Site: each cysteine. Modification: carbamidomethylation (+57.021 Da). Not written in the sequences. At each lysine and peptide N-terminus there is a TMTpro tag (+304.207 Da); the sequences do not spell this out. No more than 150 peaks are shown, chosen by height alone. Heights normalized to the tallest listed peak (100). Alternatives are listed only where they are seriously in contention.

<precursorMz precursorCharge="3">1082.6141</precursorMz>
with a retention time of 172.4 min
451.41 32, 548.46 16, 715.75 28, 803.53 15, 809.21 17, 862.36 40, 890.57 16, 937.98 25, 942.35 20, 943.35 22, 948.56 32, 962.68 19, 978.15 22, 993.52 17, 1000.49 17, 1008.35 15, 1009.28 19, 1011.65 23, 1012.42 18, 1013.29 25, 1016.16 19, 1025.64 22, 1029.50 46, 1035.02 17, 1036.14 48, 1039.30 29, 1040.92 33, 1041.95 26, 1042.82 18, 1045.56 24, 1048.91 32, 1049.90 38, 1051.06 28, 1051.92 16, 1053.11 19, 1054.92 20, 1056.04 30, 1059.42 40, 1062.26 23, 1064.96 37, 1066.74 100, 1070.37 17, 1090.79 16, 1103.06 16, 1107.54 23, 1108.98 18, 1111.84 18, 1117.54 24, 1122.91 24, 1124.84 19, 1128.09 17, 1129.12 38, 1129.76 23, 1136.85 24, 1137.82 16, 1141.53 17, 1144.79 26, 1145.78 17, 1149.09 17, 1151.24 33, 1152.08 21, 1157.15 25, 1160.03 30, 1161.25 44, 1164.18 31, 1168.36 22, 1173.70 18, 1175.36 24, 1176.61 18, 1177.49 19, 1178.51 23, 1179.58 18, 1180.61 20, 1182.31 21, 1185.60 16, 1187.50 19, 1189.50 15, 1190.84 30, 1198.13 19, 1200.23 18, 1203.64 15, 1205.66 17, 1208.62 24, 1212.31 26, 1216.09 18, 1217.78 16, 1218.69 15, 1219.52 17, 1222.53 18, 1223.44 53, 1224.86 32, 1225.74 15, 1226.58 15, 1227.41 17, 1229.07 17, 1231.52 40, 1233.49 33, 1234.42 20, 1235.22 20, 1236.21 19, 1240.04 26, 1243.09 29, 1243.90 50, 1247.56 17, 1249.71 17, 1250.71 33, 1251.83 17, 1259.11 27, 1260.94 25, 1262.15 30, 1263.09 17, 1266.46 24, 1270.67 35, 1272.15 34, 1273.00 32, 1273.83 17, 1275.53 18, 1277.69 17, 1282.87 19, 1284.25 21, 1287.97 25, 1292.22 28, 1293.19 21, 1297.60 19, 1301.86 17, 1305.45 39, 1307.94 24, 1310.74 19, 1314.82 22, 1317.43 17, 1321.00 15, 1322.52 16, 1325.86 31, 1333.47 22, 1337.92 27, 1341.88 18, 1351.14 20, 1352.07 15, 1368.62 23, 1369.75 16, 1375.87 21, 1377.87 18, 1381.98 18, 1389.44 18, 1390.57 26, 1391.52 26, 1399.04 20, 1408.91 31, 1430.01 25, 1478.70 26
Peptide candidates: none found
Observed mass: 3244.820 Da

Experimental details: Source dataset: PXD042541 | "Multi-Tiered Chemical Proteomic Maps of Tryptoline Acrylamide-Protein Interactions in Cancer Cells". The sample was sourced from Homo sapiens. Human cancer cells treated with alkynylated stereoprobes; labelled proteins enriched and analysed by multiplexed chemoproteomic LC-MS/MS on Orbitrap Fusion/Eclipse. Sample conditions: strain: Ramos; material: cells. Enzyme used for proteolysis: trypsin. The spectra were recorded with CID fragmentation. Fragments were measured at unit resolution, so match them within 0.5 m/z.